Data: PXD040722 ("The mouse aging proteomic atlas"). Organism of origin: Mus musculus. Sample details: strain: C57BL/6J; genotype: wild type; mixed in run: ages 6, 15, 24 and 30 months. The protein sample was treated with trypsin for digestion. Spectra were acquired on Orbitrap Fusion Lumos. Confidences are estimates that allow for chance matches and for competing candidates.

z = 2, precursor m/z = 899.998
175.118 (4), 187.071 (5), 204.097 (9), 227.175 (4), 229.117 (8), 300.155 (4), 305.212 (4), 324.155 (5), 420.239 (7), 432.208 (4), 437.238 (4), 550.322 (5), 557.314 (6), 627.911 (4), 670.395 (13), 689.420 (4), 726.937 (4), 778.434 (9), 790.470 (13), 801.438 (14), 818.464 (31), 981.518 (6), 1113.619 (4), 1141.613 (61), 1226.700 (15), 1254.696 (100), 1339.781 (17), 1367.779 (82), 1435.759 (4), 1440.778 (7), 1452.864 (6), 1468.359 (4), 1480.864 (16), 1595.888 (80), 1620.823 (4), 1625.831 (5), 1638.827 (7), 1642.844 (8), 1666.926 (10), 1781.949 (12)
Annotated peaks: 187.071 (y2-17); 204.097 (y2); 227.175 (int. LI); 229.117 (int. LD); 300.155 (int. LDA); 305.212 (intact tag); 324.155 (int. EPP); 420.239 (b1); 432.208 (y4); 437.238 (int. LEPP); 550.322 (int. PPELI); 689.420 (b3); 790.470 (a4); 801.438 (b4-17); 818.464 (b4); 981.518 (y9); 1113.619 (a7); 1141.613 (b7); 1226.700 (a8); 1254.696 (b8); 1339.781 (a9); 1367.779 (b9); 1452.864 (a10); 1480.864 (b10); 1595.888 (b11); 1666.926 (b12)
Peptide candidates:
- (tmtpro)-DRLEPPELILDAN (very high, 99%)
Molecular formula: C73[13C]7H132N18[15N]2O26 | Theoretical neutral mass: 1797.9797 Da | Explained intensity: 85% | Cleavages seen: 9 of 12 | Protein match: Titin (Ttn, A2ASS6) | Position in protein: 19000-19012